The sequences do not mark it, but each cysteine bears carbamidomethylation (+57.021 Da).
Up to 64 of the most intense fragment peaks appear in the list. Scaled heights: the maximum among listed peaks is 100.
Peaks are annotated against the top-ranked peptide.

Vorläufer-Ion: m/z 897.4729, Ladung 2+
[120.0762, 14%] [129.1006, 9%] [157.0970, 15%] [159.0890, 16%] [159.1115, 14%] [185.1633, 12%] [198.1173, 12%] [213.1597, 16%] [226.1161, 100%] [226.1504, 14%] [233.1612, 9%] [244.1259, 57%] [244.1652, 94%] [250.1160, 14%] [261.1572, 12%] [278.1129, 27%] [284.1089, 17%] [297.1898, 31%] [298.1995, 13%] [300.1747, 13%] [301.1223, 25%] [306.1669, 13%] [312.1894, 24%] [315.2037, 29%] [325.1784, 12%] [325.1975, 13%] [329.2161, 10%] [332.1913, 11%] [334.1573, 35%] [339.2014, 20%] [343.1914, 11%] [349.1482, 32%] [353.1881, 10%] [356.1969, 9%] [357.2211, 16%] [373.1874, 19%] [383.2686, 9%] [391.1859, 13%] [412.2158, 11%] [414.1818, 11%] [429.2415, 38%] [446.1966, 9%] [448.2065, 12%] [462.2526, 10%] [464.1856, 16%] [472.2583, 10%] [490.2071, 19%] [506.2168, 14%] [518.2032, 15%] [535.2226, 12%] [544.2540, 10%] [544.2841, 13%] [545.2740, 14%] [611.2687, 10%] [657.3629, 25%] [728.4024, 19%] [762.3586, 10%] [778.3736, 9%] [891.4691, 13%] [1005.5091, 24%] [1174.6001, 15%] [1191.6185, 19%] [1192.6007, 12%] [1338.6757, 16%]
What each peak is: 129.1006 is a2, 157.0970 is b2, 159.0890 is immonium W, 226.1161 is b3-H2O, 244.1259 is b3, 244.1652 is y2, 315.2037 is a4, 343.1914 is b4, 349.1482 is int(NYA), 412.2158 is y4-NH3, 429.2415 is y4, 657.3629 is y6, 728.4024 is y7, 891.4691 is y8, 1005.5091 is y9
Putative peptide: VGSVIFWNYAIDGQPK (confidence 99%)
Monoisotopic mass: 1792.9148 Da | Precursor mass error: +9.2 ppm | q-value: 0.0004 | Neutral mass: 1792.931 Da | Residues whose order the peaks leave open: V1-G2, I5-W7, I11-D12, G13-Q14, P15-K16

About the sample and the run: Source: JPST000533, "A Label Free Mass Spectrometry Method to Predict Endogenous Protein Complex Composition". Taxonomy: Arabidopsis thaliana. Cleavage enzyme: trypsin.